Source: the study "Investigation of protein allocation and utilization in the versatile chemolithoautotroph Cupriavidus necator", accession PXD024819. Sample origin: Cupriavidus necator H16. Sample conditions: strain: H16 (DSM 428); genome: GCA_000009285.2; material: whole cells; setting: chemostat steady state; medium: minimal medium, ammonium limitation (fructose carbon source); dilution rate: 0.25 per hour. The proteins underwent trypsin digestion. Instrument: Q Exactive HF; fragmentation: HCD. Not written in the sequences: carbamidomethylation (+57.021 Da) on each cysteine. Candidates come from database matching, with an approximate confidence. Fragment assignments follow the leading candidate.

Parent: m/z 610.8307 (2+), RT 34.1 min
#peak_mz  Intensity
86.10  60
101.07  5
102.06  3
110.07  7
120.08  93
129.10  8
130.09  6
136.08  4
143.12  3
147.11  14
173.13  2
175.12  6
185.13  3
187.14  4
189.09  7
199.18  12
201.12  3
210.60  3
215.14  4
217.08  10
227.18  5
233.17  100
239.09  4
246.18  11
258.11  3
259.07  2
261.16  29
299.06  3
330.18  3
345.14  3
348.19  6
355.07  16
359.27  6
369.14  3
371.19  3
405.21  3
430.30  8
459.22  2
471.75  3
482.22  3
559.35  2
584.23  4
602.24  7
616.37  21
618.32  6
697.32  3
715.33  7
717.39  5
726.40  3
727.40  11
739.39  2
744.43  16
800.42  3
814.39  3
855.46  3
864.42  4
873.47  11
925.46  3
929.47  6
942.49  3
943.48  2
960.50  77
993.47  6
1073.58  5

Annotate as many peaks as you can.
147.11 [y1 +K], 246.18 [y2 +V], 359.27 [y3 +I], 430.30 [y4 +A], 559.35 [y5 +E], 616.37 [y6 +G], 744.43 [y7 +Q], 873.47 [y8 +E], 960.50 [y9 +S], 1073.58 [y10 +L], 261.16 [b2 +FL], 348.19 [b3 +S], 129.10 [y1-H2O], 130.09 [y1-NH3], 727.40 [y7-NH3], 855.46 [y8-H2O], 942.49 [y9-H2O], 943.48 [y9-NH3], 471.75 [y9-H2O 2+], 330.18 [b3-H2O], 459.22 [b4-H2O], 233.17 [a2], 173.13 [internal LS-CO], 185.13 [internal AI], 189.09 [internal SE-CO], 201.12 [internal LS], 217.08 [internal SE], 258.11 [internal EQ], 345.14 [internal SEQ], 371.19 [internal GEAI], 86.10 [immonium L/I], 101.07 [immonium Q], 102.06 [immonium E], 120.08 [immonium F]

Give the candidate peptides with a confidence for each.
FLSEQGEAIVK (0.99)